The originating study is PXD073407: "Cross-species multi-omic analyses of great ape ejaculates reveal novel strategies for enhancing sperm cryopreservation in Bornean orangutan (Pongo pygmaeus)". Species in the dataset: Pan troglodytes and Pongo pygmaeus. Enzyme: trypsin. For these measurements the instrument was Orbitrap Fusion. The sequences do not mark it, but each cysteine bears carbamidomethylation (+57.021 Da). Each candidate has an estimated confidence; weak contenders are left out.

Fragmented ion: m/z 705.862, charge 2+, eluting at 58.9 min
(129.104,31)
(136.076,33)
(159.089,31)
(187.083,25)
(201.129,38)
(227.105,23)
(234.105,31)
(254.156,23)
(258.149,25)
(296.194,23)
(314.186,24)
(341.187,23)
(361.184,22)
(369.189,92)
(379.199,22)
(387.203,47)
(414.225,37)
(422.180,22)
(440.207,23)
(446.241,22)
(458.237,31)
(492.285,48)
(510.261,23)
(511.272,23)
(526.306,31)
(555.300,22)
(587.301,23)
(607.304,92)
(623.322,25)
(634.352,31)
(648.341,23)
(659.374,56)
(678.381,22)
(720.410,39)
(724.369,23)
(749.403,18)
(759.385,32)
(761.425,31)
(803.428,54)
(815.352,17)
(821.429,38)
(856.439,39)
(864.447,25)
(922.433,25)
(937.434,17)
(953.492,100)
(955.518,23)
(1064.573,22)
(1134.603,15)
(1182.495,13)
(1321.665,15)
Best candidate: VTWAPPPSIDLTN (0.99)
Elemental formula: C65H99N15O20 | Backbone bonds with an ion: 6 of 12 | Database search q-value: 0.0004 | Termini: one end was not made by the enzyme | Residues the ladder does not order: V1-W3, S8-L11, T12-N13
Matched peaks: immonium W (159.089); y2 (234.105); b3-H2O (369.189); internal PPPS (379.199); b3 (387.203); b4 (458.237); b5 (555.300); internal PPPSID (607.304); b7 (749.403); y7 (759.385); y8 (856.439); y9 (953.492)